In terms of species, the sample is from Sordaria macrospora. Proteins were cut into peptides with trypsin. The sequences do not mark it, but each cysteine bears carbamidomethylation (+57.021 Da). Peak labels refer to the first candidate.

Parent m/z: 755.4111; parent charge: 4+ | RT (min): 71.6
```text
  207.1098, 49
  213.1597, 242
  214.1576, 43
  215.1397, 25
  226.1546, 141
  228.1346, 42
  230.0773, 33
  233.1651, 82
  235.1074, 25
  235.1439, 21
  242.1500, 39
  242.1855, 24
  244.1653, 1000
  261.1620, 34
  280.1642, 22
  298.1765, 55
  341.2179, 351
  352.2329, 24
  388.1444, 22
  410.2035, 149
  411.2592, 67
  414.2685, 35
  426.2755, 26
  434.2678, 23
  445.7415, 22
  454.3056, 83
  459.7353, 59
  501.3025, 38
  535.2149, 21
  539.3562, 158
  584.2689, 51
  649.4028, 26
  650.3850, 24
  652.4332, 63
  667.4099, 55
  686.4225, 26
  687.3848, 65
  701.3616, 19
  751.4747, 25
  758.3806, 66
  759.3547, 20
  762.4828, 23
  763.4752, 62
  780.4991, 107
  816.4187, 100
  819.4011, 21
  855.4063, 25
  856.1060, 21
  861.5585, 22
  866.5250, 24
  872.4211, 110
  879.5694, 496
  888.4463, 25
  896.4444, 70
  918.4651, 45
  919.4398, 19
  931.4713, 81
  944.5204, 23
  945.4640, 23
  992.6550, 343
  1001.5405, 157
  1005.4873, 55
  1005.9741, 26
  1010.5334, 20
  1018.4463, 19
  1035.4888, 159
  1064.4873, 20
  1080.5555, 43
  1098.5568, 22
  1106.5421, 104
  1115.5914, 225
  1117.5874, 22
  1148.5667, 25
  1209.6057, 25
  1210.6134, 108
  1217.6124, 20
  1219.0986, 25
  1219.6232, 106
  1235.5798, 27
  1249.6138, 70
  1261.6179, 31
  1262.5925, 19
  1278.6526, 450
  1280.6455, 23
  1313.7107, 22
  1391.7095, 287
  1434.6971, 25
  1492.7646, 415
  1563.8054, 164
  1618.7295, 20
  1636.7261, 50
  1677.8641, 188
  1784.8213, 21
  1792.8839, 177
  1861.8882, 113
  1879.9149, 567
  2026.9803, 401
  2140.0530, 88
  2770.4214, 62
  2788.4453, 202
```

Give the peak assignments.
| m/z | ion |
|---|---|
| 244.1653 | y2 +PK |
| 414.2685 | y4 +GI |
| 501.3025 | y5 +S |
| 687.3848 | y6 +W |
| 816.4187 | y7 +E |
| 944.5204 | y8 +K |
| 1001.5405 | y9 +G |
| 1115.5914 | y10 +N |
| 1278.6526 | y11 +Y |
| 1391.7095 | y12 +L |
| 1492.7646 | y13 +T |
| 1563.8054 | y14 +A |
| 1677.8641 | y15 +N |
| 1792.8839 | y16 +D |
| 1879.9149 | y17 +S |
| 2026.9803 | y18 +F |
| 2140.0530 | y19 +L |
| 213.1597 | b2 +LV |
| 341.2179 | b3 +Q |
| 454.3056 | b4 +I |
| 780.4991 | b7 +KPT |
| 879.5694 | b8 +V |
| 992.6550 | b9 +L |
| 226.1546 | y2-H2O |
| 242.1500 | y5-H2O^2 |
| 1098.5568 | y10-NH3 |
| 1261.6179 | y11-NH3 |
| 888.4463 | y16-NH3^2 |
| 1861.8882 | y17-H2O |
| 931.4713 | y17-H2O^2 |
| 1005.4873 | y18-NH3^2 |
| 1210.6134 | y22-NH3^2 |
| 2788.4453 | y25-H2O |
| 762.4828 | b7-H2O |
| 763.4752 | b7-NH3 |
| 861.5585 | b8-H2O |
| 215.1397 | TL internal |
| 228.1346 | VQ internal |
| 230.0773 | DN internal |
| 233.1651 | LF-CO internal |
| 235.1074 | FS internal |
| 242.1855 | IK internal |
| 261.1620 | LF internal |
| 280.1642 | PTV-H2O internal |
| 298.1765 | PTV internal |
| 388.1444 | SDNA internal |
| 411.2592 | PTVL internal |

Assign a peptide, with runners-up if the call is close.
LVQIKPTVLFSDNATLYNGKEWSGIPK (confidence 99%)

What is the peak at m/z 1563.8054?
What appears at m/z 1563.8054 is y14, namely the last 14 residues (ATLYNGKEWSGIPK), charge 1+.